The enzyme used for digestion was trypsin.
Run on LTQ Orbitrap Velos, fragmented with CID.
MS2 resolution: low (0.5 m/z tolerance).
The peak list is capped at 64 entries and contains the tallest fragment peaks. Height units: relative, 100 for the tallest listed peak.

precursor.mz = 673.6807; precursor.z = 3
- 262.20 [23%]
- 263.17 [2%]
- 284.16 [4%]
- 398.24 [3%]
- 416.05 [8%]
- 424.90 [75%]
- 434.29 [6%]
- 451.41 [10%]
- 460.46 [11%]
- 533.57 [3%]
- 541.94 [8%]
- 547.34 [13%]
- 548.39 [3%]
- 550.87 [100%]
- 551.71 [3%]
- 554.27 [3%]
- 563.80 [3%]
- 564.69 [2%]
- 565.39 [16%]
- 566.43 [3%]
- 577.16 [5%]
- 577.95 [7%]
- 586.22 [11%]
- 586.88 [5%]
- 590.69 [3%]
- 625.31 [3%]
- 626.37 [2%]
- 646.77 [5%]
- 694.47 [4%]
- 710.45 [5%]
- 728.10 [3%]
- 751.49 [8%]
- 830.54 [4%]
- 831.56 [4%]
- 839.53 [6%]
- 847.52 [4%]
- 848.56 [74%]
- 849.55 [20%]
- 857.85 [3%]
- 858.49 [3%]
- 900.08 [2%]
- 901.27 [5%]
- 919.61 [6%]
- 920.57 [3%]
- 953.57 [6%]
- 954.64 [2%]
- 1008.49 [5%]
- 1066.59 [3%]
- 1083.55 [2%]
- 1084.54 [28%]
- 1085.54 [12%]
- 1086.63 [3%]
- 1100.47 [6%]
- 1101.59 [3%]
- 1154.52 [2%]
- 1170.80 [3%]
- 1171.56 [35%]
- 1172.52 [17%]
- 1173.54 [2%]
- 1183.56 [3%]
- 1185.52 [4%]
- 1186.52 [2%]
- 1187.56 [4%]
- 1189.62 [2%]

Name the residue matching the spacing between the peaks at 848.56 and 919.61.
The residue matching the gap of 71.05 is alanine (A), residue mass 71.04.

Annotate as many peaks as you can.
451.41 y(1) +K[iTRAQ8plex], 565.39 y(2) +N, 694.47 y(3) +E, 751.49 y(4) +G, 848.56 y(5) +P, 424.90 y(5) 2+, 919.61 y(6) +A, 460.46 y(6) 2+, 1066.59 y(7) +M[Oxidation], 434.29 b(1) +[iTRAQ8plex]-E, 547.34 b(2) +I, 710.45 b(3) +Y, 839.53 b(4) +E, 953.57 b(5) +N, 550.87 b(6) 2+ +M[Oxidation], 1171.56 b(7) +A, 586.22 b(7) 2+, 830.54 y(5)-H2O, 1083.55 b(6)-NH3, 566.43 y(2) M+1, 849.55 y(5) M+1, 920.57 y(6) M+1, 954.64 b(5) M+1, 1172.52 b(7) M+1

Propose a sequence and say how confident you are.
[iTRAQ8plex]-EIYENM[Oxidation]APGENK[iTRAQ8plex] 99%

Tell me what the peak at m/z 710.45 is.
m/z 710.45 is labelled b(3), which refers to the first 3 residues (EIY), charge 1+.